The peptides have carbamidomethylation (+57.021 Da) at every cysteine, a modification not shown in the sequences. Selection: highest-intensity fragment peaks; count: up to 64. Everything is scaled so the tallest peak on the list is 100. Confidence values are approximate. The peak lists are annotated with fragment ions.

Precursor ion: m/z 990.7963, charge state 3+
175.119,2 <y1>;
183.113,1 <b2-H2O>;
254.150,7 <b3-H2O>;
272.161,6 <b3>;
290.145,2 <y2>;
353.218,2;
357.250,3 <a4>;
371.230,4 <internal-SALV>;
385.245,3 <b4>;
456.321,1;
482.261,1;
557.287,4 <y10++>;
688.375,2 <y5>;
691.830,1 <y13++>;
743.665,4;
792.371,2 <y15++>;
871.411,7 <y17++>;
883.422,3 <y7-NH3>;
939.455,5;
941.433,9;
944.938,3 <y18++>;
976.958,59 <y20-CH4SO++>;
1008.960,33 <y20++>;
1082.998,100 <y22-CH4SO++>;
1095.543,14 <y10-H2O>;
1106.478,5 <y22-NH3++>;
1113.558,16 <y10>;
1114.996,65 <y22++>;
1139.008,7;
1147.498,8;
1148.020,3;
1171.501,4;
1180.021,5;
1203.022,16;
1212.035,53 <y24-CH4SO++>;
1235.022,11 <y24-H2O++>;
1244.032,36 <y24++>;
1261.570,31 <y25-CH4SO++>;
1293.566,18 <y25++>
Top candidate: LSALVEEPDAGM[+15.9949]GTNSGPDAAAPDRIEDR
Certainty: 90%
Mods: oxidation on M12; Formula: C121H196N36O49S; Calculated mass: 2969.3673 Da; Precursor mass error: -0.1 ppm; Share of listed intensity explained: 88%; Backbone bonds with an ion: 13 of 28; Protein match: AP2 domain transcription factor AP2VIIa-3 (BN1205_043640, B9QF55); Position in protein: 393-421; Neutral mass: 2969.367 Da

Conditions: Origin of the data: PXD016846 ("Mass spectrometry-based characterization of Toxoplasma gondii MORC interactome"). The study's record names Toxoplasma gondii RH and Toxoplasma gondii PRU. Experimental condition: genotype: HA-Flag-tagged MORC, ku80 knockout; material: parasite cell extract, affinity purified eluate gel band; treatment: anti-FLAG pull-down of MORC. Enzymatic digestion was performed using trypsin.